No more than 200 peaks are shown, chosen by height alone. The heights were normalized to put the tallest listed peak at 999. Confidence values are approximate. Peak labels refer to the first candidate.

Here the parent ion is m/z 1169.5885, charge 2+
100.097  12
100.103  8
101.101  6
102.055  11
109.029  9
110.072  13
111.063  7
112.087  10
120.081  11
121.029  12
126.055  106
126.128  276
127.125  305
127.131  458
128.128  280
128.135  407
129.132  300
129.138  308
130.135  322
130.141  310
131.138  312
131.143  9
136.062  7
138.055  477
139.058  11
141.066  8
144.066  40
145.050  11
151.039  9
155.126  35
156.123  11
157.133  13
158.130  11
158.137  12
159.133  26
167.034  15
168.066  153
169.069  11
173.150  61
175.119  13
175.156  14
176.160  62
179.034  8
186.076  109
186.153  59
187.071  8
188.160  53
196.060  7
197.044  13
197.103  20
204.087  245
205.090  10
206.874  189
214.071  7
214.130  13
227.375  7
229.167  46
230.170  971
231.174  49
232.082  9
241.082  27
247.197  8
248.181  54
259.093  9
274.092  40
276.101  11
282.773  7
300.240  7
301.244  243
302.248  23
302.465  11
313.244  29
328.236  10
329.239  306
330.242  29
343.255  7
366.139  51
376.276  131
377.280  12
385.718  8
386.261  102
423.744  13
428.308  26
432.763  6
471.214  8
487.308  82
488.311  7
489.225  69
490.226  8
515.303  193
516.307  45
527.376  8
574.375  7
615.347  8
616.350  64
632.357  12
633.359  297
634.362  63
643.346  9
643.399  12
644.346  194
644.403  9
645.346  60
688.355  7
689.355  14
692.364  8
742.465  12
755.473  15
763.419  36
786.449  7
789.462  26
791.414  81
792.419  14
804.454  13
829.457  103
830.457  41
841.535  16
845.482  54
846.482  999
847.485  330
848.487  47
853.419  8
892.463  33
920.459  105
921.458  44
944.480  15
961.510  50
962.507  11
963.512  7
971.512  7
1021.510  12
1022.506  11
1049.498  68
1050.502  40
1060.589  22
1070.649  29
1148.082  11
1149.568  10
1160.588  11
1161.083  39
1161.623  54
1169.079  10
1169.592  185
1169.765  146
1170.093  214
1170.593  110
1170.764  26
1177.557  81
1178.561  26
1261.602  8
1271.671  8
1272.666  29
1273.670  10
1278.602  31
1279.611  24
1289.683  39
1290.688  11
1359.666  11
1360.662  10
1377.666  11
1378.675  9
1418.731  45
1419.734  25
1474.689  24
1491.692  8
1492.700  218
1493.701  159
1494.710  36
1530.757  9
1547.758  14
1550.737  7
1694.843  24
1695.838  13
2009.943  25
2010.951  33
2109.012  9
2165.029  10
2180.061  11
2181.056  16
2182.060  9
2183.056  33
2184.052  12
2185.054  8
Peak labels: y1 +K[TMT6plex] = 376.276; y3 +PC[Carbamidomethyl] = 633.359; y4 +R = 789.462; y5 +G = 846.482; y6 +D = 961.510; y8 +TV = 1161.623; y9 +Q = 1289.683; y10 +E = 1418.731; y11 +E = 1547.758; y12 +F = 1694.843; y15 +GEE = 2009.943; b1 +[TMT6plex]-V = 329.239; b2 +G = 386.261; b3 +E = 515.303; b4 +E = 644.346; b5 +F = 791.414; b6 +E = 920.459; b7 +E = 1049.498; b8 +Q = 1177.557; b9 +T = 1278.602; b10 +V = 1377.666; b11 +D = 1492.700; b13^2+ +GR = 853.419; y3-H2O = 615.347; y5-NH3 = 829.457; y6-NH3 = 944.480; y9-H2O = 1271.671; y9-NH3 = 1272.666; b10-H2O = 1359.666; b11-H2O = 1474.689; a1 = 301.244; a3 = 487.308; a4 = 616.350; a5 = 763.419; a6 = 892.463; a7 = 1021.510; a8 = 1149.568; prec-H2O^2+ = 1160.588; prec-NH3^2+ = 1161.083; prec^2+ = 1169.592; internal GE = 187.071; internal GR = 214.130; internal EE-H2O = 241.082; internal EE = 259.093; internal GRPC[Carbamidomethyl] = 471.214; imm(E) = 102.055; imm(R-NH3) = 112.087; imm(F) = 120.081; tag ion = 230.170; tag reporter = 126.128; tag reporter = 127.125; tag reporter = 127.131; tag reporter = 128.128; tag reporter = 128.135; tag reporter = 129.132; tag reporter = 129.138; tag reporter = 130.135; tag reporter = 130.141; tag reporter = 131.138; tag reporter = 131.143; tag ion isotope = 231.174; a1 isotope = 302.248; b1 isotope = 330.242; y1 isotope = 377.280; a3 isotope = 488.311; b3 isotope = 516.307; y3 isotope = 634.362; b4 isotope = 645.346; b5 isotope = 792.419; y5-NH3 isotope = 830.457; y5 isotope = 847.485; y5 2nd isotope = 848.487; b6 isotope = 921.458; y6 isotope = 962.507; y6 2nd isotope = 963.512; a7 isotope = 1022.506; b7 isotope = 1050.502; prec^2+ isotope = 1170.093; prec^2+ 2nd isotope = 1170.593; b8 isotope = 1178.561; y9-NH3 isotope = 1273.670; b9 isotope = 1279.611; y9 isotope = 1290.688; b10-H2O isotope = 1360.662; b10 isotope = 1378.675; y10 isotope = 1419.734; b11 isotope = 1493.701; b11 2nd isotope = 1494.710; y12 isotope = 1695.838; y15 isotope = 2010.951
Possible identities:
1. [TMT6plex]-VGEEFEEQTVDGRPC[Carbamidomethyl]K[TMT6plex] (99%)
Modifications: a TMT 6/10/11-plex tag on the N-terminus, carbamidomethylation on C15 and a TMT 6/10/11-plex tag on K16 | Formula: C94[13C]8H162N24[15N]2O34S | Precursor error: -2.2 ppm | Matched intensity: 77% | Protein match: Cellular retinoic acid-binding protein 2 (CRABP2, P29373) | Species: Homo sapiens | Order not shown by the fragments: P14-C15

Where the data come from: Source species: Homo sapiens. Experimental condition: strain: MCF-7; material: cells; mixed conditions: estrogen; estrogen plus rapamycin. The instrument in this experiment was Q Exactive.